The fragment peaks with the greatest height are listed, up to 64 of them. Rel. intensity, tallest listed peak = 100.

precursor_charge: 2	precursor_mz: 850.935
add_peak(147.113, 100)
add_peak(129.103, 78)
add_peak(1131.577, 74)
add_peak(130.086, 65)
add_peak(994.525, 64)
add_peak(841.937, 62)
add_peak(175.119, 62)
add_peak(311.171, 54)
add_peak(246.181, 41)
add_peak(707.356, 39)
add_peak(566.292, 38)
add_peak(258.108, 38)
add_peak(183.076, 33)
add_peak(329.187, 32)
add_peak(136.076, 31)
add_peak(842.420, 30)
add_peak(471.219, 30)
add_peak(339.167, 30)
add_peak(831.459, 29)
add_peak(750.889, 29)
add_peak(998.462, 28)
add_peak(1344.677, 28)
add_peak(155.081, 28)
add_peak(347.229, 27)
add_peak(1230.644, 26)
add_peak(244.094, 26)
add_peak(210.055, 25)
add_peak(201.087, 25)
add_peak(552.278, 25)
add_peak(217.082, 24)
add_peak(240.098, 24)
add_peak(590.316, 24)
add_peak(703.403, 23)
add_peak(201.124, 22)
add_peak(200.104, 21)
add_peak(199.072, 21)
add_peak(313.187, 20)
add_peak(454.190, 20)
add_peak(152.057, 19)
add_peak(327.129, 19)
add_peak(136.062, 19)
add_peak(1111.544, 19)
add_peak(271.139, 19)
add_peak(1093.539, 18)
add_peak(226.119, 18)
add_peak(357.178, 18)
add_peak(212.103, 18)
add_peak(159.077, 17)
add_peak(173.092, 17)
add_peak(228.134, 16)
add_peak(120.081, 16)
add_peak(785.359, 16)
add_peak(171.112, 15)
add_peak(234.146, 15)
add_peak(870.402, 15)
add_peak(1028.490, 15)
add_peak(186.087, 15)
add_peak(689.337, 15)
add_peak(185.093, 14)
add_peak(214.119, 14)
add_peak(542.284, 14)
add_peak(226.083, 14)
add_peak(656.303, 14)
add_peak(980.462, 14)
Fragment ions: 147.113: y1+ | 246.181: y2+ | 347.229: y3+ | 590.316: y5+ | 703.403: y6+ | 831.459: y7+ | 994.525: y8+ | 1131.577: y9+ | 566.292: y9++ | 1230.644: y10+ | 1344.677: y11+ | 750.889: y13++ | 201.087: b2+ | 258.108: b3+ | 357.178: b4+ | 471.219: b5+ | 707.356: b7+ | 870.402: b8+ | 998.462: b9+ | 1111.544: b10+ | 129.103: y1-H2O+ | 130.086: y1-NH3+ | 183.076: b2-H2O+ | 240.098: b3-H2O+ | 339.167: b4-H2O+ | 454.190: b5-NH3+ | 552.278: b6-H2O+ | 689.337: b7-H2O+ | 980.462: b9-H2O+ | 1093.539: b10-H2O+ | 173.092: a2+ | 841.937: precursor-H2O++ | 842.420: precursor-NH3++ | 201.124: int TV | 214.119: int VN | 226.083: int NE-H2O | 228.134: int IN | 244.094: int NE | 271.139: int GVN | 313.187: int VNV | 136.076: Imm-Y
Top candidate: EAGVNVHYQINETVK
Est. probability: 0.99
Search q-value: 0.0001; Taxon: Caenorhabditis elegans; Precursor neutral mass: 1699.855 Da; Residues the ladder does not order: E1-A2, N11-E12

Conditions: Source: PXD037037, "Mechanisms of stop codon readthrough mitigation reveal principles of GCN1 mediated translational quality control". Species listed for the study: Caenorhabditis elegans and Homo sapiens. Protease used: trypsin. Instrument used: Q Exactive HF. Fragmentation used: HCD.